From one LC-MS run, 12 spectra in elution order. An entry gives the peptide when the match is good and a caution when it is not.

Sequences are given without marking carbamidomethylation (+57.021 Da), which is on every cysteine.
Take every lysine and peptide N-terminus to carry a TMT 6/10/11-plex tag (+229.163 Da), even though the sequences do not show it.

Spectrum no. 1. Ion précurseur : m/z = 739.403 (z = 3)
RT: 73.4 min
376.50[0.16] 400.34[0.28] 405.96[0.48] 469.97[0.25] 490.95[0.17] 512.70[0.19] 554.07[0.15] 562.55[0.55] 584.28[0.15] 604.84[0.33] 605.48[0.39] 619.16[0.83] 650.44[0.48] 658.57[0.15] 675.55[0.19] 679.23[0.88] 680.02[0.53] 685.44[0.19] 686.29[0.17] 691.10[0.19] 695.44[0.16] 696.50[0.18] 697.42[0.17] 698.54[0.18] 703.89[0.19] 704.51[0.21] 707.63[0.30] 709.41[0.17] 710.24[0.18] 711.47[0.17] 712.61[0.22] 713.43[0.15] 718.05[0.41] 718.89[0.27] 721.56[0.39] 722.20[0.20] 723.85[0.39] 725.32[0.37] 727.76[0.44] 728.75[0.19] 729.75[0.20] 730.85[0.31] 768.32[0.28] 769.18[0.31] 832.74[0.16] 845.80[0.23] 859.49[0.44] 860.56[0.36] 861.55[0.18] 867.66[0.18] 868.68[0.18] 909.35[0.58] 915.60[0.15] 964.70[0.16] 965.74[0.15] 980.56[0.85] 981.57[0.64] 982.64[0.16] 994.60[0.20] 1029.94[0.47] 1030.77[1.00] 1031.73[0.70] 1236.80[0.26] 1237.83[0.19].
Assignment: GIPVRGEQGIP[Oxidation]GP[Oxidation]P[Oxidation]GPTGPR (55%); else GIPVRGEQGIP[Oxidation]GPP[Oxidation]GPTGP[Oxidation]R (20%); else GIPVRGEQGIP[Oxidation]GPP[Oxidation]GP[Oxidation]TGPR (15%)
The fragments leave the site open.
Source protein: Collagen alpha-1(X) chain (Col10a1, Q05306); Observed mass: 2215.187 Da
Peak identities (top candidate):
584.28 y6
867.66 y9
980.56 y10
490.95 y10++
909.35 y18++
400.34 b2
469.97 b7++
562.55 b9++
1236.80 b10
619.16 b10++
675.55 b11++
703.89 b12++
845.80 b15++
981.57 y10 iso1
1237.83 b10 iso1

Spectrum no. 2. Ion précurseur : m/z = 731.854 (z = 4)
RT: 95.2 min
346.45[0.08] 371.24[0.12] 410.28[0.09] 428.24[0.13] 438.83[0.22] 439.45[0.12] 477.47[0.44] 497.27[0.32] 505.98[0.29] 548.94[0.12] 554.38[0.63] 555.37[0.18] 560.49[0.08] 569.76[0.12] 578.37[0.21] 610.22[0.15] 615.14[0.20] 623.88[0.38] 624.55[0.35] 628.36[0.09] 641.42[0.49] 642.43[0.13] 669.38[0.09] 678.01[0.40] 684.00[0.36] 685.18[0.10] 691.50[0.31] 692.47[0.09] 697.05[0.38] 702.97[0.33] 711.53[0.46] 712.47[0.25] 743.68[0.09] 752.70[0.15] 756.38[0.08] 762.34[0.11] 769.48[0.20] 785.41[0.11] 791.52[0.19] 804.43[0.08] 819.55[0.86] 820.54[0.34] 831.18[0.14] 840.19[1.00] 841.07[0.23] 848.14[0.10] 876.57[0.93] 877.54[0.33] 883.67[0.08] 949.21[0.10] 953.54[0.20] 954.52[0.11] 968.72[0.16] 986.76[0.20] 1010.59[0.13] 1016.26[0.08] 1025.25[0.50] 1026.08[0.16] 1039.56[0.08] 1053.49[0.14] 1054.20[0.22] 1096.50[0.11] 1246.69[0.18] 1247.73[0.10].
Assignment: GFSGLQGP[Oxidation]P[Oxidation]GSP[Oxidation]GSPGEQGPSGASGPAGPR (45%); else GFSGLQGP[Oxidation]P[Oxidation]GSPGSP[Oxidation]GEQGPSGASGPAGPR (15%); else GFSGLQGPP[Oxidation]GSP[Oxidation]GSP[Oxidation]GEQGPSGASGPAGPR (5%)
The fragments leave the site open.
Observed mass: 2923.387 Da
Peak identities (top candidate):
497.27 y5
554.38 y6
641.42 y7
712.47 y8
769.48 y9
953.54 y11
477.47 y11++
1010.59 y12
505.98 y12++
711.53 y16++
840.19 y19++
883.67 y20++
968.72 y22++
1025.25 y23++
1053.49 y24++
578.37 b4
691.50 b5
819.55 b6
876.57 b7
1246.69 b11
986.76 b19++
949.21 b18-H2O++
791.52 a6
555.37 y6 iso1
642.43 y7 iso1
692.47 b5 iso1
820.54 b6 iso1
877.54 b7 iso1
954.52 y11 iso1
1247.73 b11 iso1

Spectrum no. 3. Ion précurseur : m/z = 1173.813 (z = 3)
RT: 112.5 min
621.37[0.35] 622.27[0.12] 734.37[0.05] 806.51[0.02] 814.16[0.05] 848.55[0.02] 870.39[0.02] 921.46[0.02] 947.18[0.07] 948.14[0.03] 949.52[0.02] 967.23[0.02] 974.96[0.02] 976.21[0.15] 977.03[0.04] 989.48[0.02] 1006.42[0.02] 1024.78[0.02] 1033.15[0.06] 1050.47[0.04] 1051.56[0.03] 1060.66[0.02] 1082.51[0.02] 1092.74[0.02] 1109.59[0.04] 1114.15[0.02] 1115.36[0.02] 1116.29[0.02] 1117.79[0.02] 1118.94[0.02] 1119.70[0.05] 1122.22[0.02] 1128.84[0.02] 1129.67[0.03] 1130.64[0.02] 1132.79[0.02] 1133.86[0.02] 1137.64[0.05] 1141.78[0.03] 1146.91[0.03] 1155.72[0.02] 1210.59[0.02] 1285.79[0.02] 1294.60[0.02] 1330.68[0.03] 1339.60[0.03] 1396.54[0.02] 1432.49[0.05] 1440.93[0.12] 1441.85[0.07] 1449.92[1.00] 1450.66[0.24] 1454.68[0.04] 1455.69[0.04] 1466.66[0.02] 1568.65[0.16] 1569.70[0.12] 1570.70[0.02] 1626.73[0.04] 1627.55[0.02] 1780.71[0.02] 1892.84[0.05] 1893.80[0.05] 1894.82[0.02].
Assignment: SCTDIDECEDNPN[Deamidated]ICDGGQCTNIPGEYR (65%); else SCTDIDECEDN[Deamidated]PNICDGGQCTNIPGEYR (35%)
The fragments leave the site open.
Source protein: Fibrillin-1 (Fbn1, Q61554); Observed mass: 3518.417 Da
Peak identities (top candidate):
621.37 y5
734.37 y6
949.52 y8
1109.59 y9
1294.60 y11
1466.66 y13
1626.73 y14
814.16 y14++
976.21 y17++
1155.72 y20++
806.51 b5
921.46 b6
1050.47 b7
1210.59 b8
1339.60 b9
1454.68 b10
1568.65 b11
1780.71 b13
1449.92 b23++
1440.93 b23-H2O++
622.27 y5 iso1
1051.56 b7 iso1
1455.69 b10 iso1
1569.70 b11 iso1
1627.55 y14 iso1

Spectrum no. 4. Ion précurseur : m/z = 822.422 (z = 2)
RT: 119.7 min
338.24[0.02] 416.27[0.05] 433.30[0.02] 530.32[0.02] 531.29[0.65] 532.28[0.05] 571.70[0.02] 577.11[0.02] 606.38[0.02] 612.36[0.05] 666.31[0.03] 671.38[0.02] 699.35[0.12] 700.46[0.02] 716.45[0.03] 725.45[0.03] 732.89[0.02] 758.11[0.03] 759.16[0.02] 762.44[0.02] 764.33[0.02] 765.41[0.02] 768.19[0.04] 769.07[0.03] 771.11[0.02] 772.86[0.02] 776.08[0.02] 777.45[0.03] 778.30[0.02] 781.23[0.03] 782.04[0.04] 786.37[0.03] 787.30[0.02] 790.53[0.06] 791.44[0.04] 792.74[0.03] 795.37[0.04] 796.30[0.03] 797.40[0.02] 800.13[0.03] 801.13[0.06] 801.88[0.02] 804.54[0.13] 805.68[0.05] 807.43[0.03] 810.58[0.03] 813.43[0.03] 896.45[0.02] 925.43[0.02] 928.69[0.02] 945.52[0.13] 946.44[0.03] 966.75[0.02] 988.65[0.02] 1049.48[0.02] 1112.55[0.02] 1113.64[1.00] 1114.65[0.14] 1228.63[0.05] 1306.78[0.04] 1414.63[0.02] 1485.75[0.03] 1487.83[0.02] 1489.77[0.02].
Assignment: WDPAPGPVQQ[Deamidated]YR (60%); else WDPAPGPVQ[Deamidated]QYR (35%)
The fragments leave the site open.
Source protein: Collagen alpha-1(XII) chain (Col12a1, Q60847); Observed mass: 1642.829 Da
Peak identities (top candidate):
338.24 y2
945.52 y8
1113.64 y10
1228.63 y11
416.27 b1
531.29 b2
699.35 b4
1049.48 b8
1306.78 b10
813.43 precursor-H2O++
532.28 b2 iso1
700.46 b4 iso1
946.44 y8 iso1
1114.65 y10 iso1

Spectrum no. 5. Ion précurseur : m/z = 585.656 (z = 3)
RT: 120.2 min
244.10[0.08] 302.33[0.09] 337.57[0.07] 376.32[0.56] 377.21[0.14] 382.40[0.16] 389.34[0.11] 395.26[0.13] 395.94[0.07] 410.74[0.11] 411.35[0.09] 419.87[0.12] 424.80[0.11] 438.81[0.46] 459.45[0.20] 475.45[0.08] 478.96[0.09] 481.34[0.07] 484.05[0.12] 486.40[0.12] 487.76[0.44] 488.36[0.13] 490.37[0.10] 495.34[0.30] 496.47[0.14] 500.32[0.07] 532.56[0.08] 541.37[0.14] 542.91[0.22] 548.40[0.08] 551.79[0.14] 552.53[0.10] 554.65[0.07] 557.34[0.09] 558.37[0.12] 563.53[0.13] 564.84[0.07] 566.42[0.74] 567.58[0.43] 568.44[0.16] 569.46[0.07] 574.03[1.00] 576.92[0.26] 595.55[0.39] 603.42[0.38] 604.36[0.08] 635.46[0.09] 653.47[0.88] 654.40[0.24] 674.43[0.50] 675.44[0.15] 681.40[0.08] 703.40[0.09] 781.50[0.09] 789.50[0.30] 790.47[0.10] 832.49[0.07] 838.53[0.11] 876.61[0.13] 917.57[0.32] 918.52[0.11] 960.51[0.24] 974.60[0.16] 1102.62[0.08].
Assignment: M[Oxidation]LLADQGQSW[Trp->Kynurenin]K (90%)
Calculated mass: 1753.9439 Da; Intensity explained: 58%; Backbone bonds with an ion: 9 of 10; Observed mass: 1753.946 Da
Peak identities:
376.32 y1
566.42 y2
653.47 y3
781.50 y4
838.53 y5
419.87 y5++
484.05 y6++
541.37 y7++
576.92 y8++
490.37 b2
603.42 b3
674.43 b4
789.50 b5
395.26 b5++
917.57 b6
459.45 b6++
974.60 b7
487.76 b7++
1102.62 b8
551.79 b8++
595.55 b9++
548.40 y2-H2O
635.46 y3-H2O
532.56 y7-H2O++
478.96 b7-H2O++
542.91 b8-H2O++
604.36 b3 iso1
654.40 y3 iso1
675.44 b4 iso1
790.47 b5 iso1
918.52 b6 iso1

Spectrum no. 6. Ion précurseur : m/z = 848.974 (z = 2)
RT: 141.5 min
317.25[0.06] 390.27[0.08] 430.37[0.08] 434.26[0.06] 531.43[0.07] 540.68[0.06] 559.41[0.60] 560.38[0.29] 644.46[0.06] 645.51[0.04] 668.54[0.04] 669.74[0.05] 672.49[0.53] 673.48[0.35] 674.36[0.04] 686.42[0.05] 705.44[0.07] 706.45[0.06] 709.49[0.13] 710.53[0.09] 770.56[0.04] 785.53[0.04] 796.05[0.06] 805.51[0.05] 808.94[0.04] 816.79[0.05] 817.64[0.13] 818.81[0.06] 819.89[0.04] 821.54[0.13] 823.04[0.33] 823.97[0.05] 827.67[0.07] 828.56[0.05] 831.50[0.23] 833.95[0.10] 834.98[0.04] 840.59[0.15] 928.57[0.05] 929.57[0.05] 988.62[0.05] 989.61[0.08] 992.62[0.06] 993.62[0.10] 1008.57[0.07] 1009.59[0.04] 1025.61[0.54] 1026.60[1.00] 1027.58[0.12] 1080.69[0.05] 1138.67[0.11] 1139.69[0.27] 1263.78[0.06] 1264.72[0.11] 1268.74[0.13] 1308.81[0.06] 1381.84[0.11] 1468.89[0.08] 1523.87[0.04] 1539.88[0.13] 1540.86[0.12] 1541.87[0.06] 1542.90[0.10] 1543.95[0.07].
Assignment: SLELPPNVVEGSAR (99%)
Calculated mass: 1695.9358 Da; Intensity explained: 34%; Backbone bonds with an ion: 7 of 13; Source protein: Pregnancy zone protein (Pzp, Q61838); Observed mass: 1695.933 Da
Peak identities:
390.27 y4
831.50 y8
928.57 y9
1025.61 y10
1138.67 y11
317.25 b1
430.37 b2
559.41 b3
672.49 b4
1008.57 y10-NH3
531.43 a3
644.46 a4
560.38 b3 iso1
1009.59 y10-NH3 iso1

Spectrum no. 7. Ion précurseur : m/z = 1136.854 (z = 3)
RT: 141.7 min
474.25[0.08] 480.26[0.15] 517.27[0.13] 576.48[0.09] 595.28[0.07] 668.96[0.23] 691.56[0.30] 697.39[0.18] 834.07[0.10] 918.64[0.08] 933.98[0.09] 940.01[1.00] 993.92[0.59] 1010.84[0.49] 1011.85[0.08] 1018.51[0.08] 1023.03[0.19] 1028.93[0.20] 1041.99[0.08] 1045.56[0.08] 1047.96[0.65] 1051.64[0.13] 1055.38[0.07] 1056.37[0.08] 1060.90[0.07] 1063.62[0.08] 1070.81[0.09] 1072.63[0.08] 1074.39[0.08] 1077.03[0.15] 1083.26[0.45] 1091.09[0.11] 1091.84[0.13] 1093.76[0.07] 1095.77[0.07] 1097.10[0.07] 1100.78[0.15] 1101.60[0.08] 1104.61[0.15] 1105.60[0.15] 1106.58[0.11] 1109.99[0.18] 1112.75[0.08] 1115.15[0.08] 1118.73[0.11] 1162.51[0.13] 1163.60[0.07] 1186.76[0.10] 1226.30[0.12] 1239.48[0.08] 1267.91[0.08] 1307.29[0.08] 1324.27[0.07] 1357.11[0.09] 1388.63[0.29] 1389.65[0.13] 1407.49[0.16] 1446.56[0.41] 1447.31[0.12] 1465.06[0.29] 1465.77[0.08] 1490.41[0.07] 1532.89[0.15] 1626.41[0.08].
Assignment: DGDAQNTCAPEPSPEIDTETAIRDDFASR via the M+1 peak (80%); else DGDAQN[Deamidated]TCAPEPSPEIDTETAIRDDFASR (5%)
Either deamidation, or the instrument picked a heavier isotope.
Source protein: LIM and calponin homology domains 1 (Limch1, A0A571BG24); Observed mass: 3407.540 Da (M+1 peak)
Peak identities (top candidate):
480.26 y4
595.28 y5
576.48 y10++
691.56 y12++
918.64 y16++
1010.84 y18++
1446.56 y26++
517.27 b3
1162.51 b9
1388.63 b11
1407.49 b24++
1465.06 b25++
1163.60 b9 iso1
1389.65 b11 iso1

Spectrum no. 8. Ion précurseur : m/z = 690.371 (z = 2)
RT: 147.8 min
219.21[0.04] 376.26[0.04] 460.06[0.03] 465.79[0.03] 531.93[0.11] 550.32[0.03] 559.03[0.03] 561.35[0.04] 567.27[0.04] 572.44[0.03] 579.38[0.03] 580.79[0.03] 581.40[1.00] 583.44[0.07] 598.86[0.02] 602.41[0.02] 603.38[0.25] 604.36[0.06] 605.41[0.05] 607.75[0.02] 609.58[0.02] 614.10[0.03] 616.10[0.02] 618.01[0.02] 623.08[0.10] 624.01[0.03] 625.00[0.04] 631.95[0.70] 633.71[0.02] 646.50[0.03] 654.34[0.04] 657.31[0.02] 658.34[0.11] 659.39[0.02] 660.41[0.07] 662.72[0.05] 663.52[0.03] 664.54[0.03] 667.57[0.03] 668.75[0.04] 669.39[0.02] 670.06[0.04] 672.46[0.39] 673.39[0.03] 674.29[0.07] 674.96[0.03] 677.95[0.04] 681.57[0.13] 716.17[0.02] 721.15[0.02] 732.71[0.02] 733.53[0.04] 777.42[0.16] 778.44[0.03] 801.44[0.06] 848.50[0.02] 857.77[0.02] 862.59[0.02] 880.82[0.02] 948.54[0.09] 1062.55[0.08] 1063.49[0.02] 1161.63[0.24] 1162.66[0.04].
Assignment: STGGAPTFNVTV (99%)
Calculated mass: 1378.7295 Da; Intensity explained: 25%; Backbone bonds with an ion: 6 of 11; Source protein: Profilin-1 (Pfn1, P62962); Observed mass: 1378.727 Da
Peak identities:
219.21 y2
579.38 y5
777.42 y7
848.50 y8
603.38 b5
801.44 b7
948.54 b8
1062.55 b9
1161.63 b10
561.35 y5-H2O
681.57 precursor-H2O++
604.36 b5 iso1
778.44 y7 iso1
1162.66 b10 iso1

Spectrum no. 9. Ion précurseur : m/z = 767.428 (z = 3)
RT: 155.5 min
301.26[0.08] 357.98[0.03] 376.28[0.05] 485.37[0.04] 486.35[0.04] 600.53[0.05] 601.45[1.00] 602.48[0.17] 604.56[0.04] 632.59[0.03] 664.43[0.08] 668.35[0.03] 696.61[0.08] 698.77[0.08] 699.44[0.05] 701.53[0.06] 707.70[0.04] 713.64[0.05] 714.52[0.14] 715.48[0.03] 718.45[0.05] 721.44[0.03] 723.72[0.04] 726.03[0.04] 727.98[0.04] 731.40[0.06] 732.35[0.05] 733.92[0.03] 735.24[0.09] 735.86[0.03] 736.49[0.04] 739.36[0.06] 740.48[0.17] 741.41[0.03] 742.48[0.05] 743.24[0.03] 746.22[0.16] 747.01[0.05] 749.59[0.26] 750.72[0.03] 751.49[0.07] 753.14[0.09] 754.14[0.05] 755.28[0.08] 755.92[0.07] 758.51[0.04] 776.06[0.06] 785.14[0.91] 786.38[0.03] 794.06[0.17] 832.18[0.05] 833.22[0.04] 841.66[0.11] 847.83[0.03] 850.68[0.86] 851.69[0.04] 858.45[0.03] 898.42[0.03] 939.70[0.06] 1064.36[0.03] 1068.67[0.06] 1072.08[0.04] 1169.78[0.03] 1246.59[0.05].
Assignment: LLN[Deamidated]GPDVETGTSTAIPQK (80%)
Observed mass: 2299.262 Da
Peak identities:
376.28 y1
601.45 y3
301.26 y3++
714.52 y4
939.70 b7
1068.67 b8
1169.78 b9
664.43 b11++
758.51 b13++
794.06 b14++
850.68 b15++
486.35 y2-H2O
749.59 b13-H2O++
785.14 b14-H2O++
841.66 b15-H2O++
602.48 y3 iso1
715.48 y4 iso1

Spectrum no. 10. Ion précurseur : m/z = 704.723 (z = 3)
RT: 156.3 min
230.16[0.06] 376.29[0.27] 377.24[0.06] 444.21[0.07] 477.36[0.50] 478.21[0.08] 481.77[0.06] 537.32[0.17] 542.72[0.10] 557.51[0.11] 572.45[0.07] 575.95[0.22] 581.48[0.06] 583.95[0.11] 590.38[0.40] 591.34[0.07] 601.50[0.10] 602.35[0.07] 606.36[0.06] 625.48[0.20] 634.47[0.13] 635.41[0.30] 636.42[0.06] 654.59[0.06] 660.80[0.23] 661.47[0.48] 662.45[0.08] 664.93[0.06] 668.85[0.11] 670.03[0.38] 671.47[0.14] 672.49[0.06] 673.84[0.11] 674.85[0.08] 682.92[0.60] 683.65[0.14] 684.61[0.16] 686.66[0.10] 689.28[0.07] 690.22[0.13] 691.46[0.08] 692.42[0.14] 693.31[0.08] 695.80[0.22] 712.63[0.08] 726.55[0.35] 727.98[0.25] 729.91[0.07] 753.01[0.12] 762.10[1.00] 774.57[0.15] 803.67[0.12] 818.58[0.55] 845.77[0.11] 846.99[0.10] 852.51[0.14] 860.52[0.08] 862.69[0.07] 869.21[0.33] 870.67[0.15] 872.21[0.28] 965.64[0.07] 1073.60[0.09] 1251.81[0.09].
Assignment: YAHM[Oxidation]VN[Deamidated]GFTALALTK (95%)
Calculated mass: 2111.1491 Da; Intensity explained: 59%; Backbone bonds with an ion: 10 of 14; Source protein: Adenylosuccinate synthetase isozyme 1 (Adss1, P28650); Observed mass: 2111.147 Da
Peak identities:
376.29 y1
477.36 y2
590.38 y3
661.47 y4
774.57 y5
575.95 y9++
682.92 y11++
601.50 b3
481.77 b6++
583.95 b8++
634.47 b9++
670.03 b10++
726.55 b11++
762.10 b12++
818.58 b13++
869.21 b14++
572.45 y3-H2O
625.48 b9-H2O++
660.80 b10-H2O++
753.01 b12-H2O++
377.24 y1 iso1
478.21 y2 iso1
591.34 y3 iso1
662.45 y4 iso1

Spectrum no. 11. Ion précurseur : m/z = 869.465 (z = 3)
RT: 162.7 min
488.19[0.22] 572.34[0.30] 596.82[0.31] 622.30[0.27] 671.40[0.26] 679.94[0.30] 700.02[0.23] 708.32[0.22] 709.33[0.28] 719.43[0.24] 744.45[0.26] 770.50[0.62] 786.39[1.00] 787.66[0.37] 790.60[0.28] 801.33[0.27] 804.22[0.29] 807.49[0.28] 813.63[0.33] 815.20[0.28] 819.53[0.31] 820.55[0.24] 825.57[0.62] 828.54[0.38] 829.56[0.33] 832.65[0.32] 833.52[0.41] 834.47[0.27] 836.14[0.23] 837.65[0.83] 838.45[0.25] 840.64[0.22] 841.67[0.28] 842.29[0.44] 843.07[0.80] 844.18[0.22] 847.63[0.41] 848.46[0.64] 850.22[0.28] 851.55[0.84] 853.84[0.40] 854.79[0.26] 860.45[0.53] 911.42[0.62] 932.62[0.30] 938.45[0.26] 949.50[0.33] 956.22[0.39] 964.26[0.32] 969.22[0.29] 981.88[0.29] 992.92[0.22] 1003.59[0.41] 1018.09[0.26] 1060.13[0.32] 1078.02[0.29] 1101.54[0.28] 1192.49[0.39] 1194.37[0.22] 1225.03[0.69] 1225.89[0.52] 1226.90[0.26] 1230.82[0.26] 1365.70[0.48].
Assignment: GVADVDYNELANIASKPSER (90%)
Calculated mass: 2605.3753 Da; Intensity explained: 22%; Backbone bonds with an ion: 9 of 19; Source protein: Collagen alpha-1(XII) chain (Col12a1, Q60847); Observed mass: 2605.373 Da
Peak identities:
488.19 y4
932.62 y6
1003.59 y7
1230.82 y9
708.32 y11++
911.42 y14++
1018.09 y16++
572.34 b4
671.40 b5
786.39 b6
949.50 b7
1192.49 b9
1060.13 b16++
679.94 b11-H2O++

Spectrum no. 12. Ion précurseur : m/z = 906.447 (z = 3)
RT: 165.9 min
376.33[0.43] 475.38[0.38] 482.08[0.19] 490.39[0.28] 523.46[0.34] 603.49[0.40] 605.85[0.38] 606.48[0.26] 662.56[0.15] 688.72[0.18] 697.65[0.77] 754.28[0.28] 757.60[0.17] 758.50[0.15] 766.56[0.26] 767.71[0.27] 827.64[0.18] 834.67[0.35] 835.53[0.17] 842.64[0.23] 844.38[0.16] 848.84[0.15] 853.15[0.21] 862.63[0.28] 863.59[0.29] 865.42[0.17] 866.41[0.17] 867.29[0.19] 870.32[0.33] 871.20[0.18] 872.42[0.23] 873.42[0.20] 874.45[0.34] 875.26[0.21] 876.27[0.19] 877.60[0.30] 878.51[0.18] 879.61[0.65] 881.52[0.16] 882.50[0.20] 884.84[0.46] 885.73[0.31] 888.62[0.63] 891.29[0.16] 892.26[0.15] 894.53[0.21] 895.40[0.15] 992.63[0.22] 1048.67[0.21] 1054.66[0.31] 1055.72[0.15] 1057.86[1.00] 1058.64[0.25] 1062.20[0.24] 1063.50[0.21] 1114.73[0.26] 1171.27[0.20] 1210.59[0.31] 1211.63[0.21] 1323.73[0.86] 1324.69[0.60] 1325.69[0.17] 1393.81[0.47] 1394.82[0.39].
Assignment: VSECEASAM[Oxidation]LPLECQ[Deamidated]YLNK (75%); else VSECEASAM[Oxidation]LPLECQYLNK via the M+1 peak (5%)
Either deamidation, or the instrument picked a heavier isotope.
Observed mass: 2716.319 Da
Peak identities (top candidate):
376.33 y1
490.39 y2
603.49 y3
766.56 y4
863.59 y12++
992.63 b7
1063.50 b8
1210.59 b9
605.85 b9++
1323.73 b10
662.56 b10++
767.71 b12++
1057.86 b16++
1114.73 b17++
877.60 y5-H2O
1211.63 b9 iso1
1324.69 b10 iso1

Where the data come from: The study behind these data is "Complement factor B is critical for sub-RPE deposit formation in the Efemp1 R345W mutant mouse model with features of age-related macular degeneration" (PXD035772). Species sampled: Mus musculus. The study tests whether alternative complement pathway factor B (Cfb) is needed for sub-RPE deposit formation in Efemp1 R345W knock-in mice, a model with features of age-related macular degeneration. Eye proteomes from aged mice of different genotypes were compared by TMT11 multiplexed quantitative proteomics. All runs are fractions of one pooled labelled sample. Protease for the digest: trypsin. Note that the data were acquired on Orbitrap Fusion Lumos with CID fragmentation. Low-resolution MS/MS; allow 0.5 m/z on fragment masses.